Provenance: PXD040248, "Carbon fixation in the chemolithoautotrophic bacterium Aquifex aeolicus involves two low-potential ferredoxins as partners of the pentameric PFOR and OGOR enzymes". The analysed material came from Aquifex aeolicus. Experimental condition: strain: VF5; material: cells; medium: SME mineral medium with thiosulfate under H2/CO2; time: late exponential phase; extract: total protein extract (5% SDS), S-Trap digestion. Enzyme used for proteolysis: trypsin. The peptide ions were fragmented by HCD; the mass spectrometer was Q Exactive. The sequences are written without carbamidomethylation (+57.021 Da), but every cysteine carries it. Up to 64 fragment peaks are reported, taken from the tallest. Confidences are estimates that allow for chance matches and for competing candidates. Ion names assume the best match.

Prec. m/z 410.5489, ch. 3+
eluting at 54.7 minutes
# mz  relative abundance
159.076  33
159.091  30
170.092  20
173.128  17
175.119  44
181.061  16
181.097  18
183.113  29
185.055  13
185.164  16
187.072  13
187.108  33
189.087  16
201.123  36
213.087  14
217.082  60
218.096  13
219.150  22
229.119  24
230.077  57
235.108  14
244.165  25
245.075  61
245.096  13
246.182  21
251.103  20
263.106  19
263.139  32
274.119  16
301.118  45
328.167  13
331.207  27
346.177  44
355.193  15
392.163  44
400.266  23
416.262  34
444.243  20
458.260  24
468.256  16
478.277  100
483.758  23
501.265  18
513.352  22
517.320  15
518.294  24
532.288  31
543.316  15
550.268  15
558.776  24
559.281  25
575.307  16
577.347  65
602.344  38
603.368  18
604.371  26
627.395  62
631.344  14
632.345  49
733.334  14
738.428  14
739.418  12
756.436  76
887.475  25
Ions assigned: y_2+ +PK (244.17), y_3+ +R (400.27), y_4+ +L (513.35), y_5+ +N (627.40), y_6+ +E (756.44), y_7+ +M (887.48), y_7++ (444.24), y_8++ +N (501.27), y_9++ +D (558.78), b_2+ +LD (229.12), y_6-H2O+ (738.43), y_6-NH3+ (739.42), y_9-NH3++ (550.27), a_2+ (201.12), y_9++ M+1 (559.28)
Plausible peptides:
1. LDNMENLRPK	almost certain, 99%
PTMs: none | Formula: C51H88N16O17S | Mass error: +1.2 ppm | Share of listed intensity explained: 23% | Cleavages seen: 8 of 9 | From protein: 4Fe-4S ferredoxin-type domain-containing protein (aq_391, O66712) | Position in protein: 168-177 | Species: Aquifex aeolicus | Order taken from the database: P9-K10